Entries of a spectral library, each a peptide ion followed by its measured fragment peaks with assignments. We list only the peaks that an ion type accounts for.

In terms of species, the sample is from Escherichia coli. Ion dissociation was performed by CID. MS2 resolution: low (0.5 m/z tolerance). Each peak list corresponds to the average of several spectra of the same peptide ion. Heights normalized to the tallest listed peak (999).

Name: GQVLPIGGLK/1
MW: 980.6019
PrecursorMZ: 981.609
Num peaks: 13
374.30 152 y4
375.30 25 y4 iso1
584.40 999 y6
585.40 254 y6 iso1
697.40 202 y7
698.50 87 y7 iso1
722.30 88 b8
723.30 33 b8 iso1
796.50 86 y8
797.50 22 y8 iso1
817.40 109 b9-H2O
835.50 145 b9
964.60 106 prec-NH3
Confidence: confident

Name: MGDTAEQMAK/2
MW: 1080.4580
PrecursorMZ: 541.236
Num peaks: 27
189.10 101 b2
218.20 75 y2
304.20 416 b3
349.30 161 y3
387.20 55 b4-H2O
405.20 244 b4
406.40 69 b4 iso1
459.30 102 y4-H2O
476.20 357 b5
477.30 340 y4
478.20 121 y4 iso1
587.20 96 b6-H2O
605.20 118 b6
606.30 848 y5
607.30 140 y5 iso1
677.40 950 y6
678.30 263 y6 iso1
733.30 98 b7
778.40 659 y7
779.40 309 y7 iso1
864.30 83 b8
893.40 611 y8
894.50 184 y8 iso1
917.40 83 b9-H2O
932.40 190 y9-H2O
950.40 999 y9
951.40 432 y9 iso1
Confidence: confident

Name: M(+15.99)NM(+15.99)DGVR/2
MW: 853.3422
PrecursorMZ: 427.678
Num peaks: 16
158.10 31 y1-NH3
175.30 214 y1
244.20 199 b2-H2O
274.30 69 y2
331.20 339 y3
409.20 179 b3
419.00 999 prec-H2O++
446.20 283 y4
447.30 59 y4 iso1
524.10 140 b4
525.20 54 b4 iso1
593.20 321 y5
594.30 79 y5 iso1
680.20 63 b6
707.30 95 y6
708.40 44 y6 iso1
Confidence: confident